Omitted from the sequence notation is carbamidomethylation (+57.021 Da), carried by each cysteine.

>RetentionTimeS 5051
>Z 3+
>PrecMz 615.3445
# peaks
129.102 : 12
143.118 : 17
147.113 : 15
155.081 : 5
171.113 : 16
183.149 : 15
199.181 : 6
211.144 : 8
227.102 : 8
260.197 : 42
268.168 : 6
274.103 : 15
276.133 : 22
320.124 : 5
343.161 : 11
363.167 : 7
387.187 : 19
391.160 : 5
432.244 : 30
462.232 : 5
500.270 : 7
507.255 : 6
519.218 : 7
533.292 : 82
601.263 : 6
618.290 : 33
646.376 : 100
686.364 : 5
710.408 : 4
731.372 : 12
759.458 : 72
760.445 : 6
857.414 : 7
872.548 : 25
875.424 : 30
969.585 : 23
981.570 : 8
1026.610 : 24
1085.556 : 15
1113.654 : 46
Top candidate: VAGDFQISGPLIITGDLK (prob. 99%)
PTMs: none
Formula: C84H138N20O26
Calculated mass: 1843.0091 Da
Precursor mass error: +1.4 ppm
Cleavages seen: 13 of 17
From protein: Uncharacterized protein (SMACR_05542, A0A8S9A1P9)
Organism: Sordaria macrospora
Measured neutral mass: 1843.012 Da
Order not fixed by the main ion series: V1-A2, G3-D4, F5-Q6, G15-D16
Peak labels: 129.102 = y1-H2O, 143.118 = a2, 147.113 = y1, 155.081 = int GP, 171.113 = b2, 183.149 = int PL-CO, 211.144 = int PL, 260.197 = y2, 274.103 = int TGD, 276.133 = int FQ, 320.124 = int GDF, 343.161 = b4, 387.187 = int ITGD, 391.160 = int DFQ, 432.244 = y4, 533.292 = y5, 601.263 = b6-NH3, 618.290 = b6, 646.376 = y6, 731.372 = b7, 759.458 = y7, 857.414 = b9-H2O, 872.548 = y8, 875.424 = b9, 969.585 = y9, 1026.610 = y10, 1085.556 = b11, 1113.654 = y11

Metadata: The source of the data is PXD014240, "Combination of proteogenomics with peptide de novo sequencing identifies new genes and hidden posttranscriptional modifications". This sample is of Sordaria macrospora origin. Sample details: strain: R19027 (wild type); genotype: wild type; genome: PRJNA391581; material: mycelium; time: 7 days; medium: BMM liquid medium; method: trypsin digestion, pH 8. Digestion enzyme: trypsin.